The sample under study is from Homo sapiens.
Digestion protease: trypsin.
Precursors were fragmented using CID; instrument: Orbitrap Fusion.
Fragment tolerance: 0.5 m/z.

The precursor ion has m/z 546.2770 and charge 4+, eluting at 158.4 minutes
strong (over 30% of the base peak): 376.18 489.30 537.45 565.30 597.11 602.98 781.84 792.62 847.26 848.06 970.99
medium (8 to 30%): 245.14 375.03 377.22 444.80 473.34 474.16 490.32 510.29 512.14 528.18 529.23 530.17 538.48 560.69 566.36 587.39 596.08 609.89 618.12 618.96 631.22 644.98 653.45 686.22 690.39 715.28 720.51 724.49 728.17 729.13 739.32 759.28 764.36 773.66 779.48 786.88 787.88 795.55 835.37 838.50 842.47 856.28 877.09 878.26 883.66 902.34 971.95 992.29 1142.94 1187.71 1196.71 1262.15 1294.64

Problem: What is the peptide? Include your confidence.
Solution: TFAEVTDLDNEVNNMLK[TMT6plex]
ID confidence: 99%

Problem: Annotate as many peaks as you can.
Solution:
- y2^2+, 245.14
- y1, 376.18
- y1 13C, 377.22
- y2, 489.30
- y2 13C, 490.32
- y8^2+, 596.08
- b11^2+, 618.12
- b6-H2O, 631.22
- y9^2+, 653.45
- b7, 764.36
- b14^2+, 781.84
- b15-H2O^2+, 838.50
- b15^2+, 847.26
- b9, 992.29

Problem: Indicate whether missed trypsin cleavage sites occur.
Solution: Missed sites: 0.

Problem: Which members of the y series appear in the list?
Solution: y1, y2, y8 and y9.